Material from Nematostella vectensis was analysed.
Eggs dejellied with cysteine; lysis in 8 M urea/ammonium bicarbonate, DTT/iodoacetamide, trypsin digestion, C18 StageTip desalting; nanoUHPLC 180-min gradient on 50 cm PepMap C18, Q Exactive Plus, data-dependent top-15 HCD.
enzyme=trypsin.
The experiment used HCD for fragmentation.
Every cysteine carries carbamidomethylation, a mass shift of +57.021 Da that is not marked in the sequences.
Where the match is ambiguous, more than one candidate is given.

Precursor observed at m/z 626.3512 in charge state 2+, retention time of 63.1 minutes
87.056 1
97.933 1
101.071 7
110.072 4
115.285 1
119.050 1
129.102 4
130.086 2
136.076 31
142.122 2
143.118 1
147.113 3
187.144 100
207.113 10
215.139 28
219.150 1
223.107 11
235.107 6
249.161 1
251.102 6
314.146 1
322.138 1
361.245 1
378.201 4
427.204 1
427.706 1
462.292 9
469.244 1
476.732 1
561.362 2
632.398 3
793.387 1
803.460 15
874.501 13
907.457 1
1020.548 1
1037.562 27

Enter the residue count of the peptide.
Residues: 12.

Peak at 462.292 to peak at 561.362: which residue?
The match is valine (V): gap 99.070, residue mass 99.068.

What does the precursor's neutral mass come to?
1250.688 Da; that is (m/z − 1.00728) times 2.

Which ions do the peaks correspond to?
ion	m/z
N immonium	87.056
y1-H2O+	129.102
y1-NH3+	130.086
Y immonium	136.076
y1+	147.113
a2+	187.144
internal YA-CO	207.113
b2+	215.139
internal YA	235.107
internal AGNA	314.146
y3+	361.245
b3+	378.201
y4+	462.292
y5+	561.362
y6+	632.398
y8+	803.460
y9+	874.501
y10+	1037.562

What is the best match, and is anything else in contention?
TIYAGNAVTTIK (prob. 99%)

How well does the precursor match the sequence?
The error is +0.6 ppm relative to the theoretical m/z of 626.3508.

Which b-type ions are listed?
b2 and b3.